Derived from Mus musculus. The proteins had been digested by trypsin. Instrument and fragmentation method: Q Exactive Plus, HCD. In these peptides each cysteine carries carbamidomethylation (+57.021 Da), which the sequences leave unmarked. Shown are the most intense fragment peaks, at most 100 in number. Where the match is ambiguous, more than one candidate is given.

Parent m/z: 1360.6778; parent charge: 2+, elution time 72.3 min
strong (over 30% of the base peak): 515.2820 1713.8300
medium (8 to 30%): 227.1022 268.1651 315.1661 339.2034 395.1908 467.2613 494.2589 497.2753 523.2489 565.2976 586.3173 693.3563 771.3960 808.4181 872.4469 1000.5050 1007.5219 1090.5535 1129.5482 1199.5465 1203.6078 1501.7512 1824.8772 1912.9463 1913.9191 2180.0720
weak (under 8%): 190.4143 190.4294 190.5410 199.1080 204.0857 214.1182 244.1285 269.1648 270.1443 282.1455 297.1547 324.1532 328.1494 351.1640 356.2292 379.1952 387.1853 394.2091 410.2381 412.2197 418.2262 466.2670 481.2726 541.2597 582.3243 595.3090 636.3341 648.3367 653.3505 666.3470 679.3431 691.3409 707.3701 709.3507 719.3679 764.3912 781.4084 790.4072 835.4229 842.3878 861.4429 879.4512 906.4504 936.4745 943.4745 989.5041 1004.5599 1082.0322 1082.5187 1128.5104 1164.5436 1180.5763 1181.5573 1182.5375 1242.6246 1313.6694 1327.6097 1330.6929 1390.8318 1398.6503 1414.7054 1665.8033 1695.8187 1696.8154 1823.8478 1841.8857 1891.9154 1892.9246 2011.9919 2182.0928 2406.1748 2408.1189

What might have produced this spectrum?
#1 AAATPEPAVAQPDSTALEGATGQAPPSSK 99%

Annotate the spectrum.
199.1080 [TP internal]; 214.1182 [b3]; 227.1022 [PE internal]; 244.1285 [AAT internal]; 268.1651 [PAV internal]; 270.1443 [ATP internal]; 282.1455 [PPS internal]; 297.1547 [b4-H2O]; 315.1661 [b4]; 324.1532 [PEP internal]; 328.1494 [TPE internal]; 339.2034 [PAVA internal]; 394.2091 [b5-H2O]; 395.1908 [PEPA internal]; 412.2197 [b5]; 418.2262 [y4]; 467.2613 [PAVAQ internal]; 494.2589 [PEPAV internal]; 497.2753 [y5-H2O]; 515.2820 [y5]; 523.2489 [b6-H2O]; 541.2597 [b6]; 565.2976 [PEPAVA internal]; 586.3173 [y6]; 648.3367 [y14-H2O^2]; 691.3409 [b8-H2O]; 709.3507 [b8]; 771.3960 [y8]; 790.4072 [b9-H2O]; 808.4181 [b9]; 861.4429 [b10-H2O]; 872.4469 [y9]; 879.4512 [b10]; 943.4745 [y10]; 989.5041 [b11-H2O]; 1000.5050 [y11]; 1007.5219 [b11]; 1082.0322 [y23-NH3^2]; 1090.5535 [y23^2]; 1129.5482 [y12]; 1203.6078 [y25^2]; 1242.6246 [y13]; 1313.6694 [y14]; 1414.7054 [y15]; 1501.7512 [y16]; 1695.8187 [y18-H2O]; 1696.8154 [y18-NH3]; 1713.8300 [y18]; 1824.8772 [y19-NH3]; 1841.8857 [y19]; 1912.9463 [y20]; 2011.9919 [y21]; 2180.0720 [y23]; 2406.1748 [y25]

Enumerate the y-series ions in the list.
y4, y5, y6, y8, y9, y10, y11, y12, y13, y14, y15, y16, y18, y19, y20, y21, y23 and y25.

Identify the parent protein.
CaM kinase-like vesicle-associated protein (Camkv, Q3UHL1), residues 467 to 495.

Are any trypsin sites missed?
No site was missed.

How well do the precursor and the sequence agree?
The calculated m/z equals 1360.6723; accordingly, the error equals +4.0 ppm.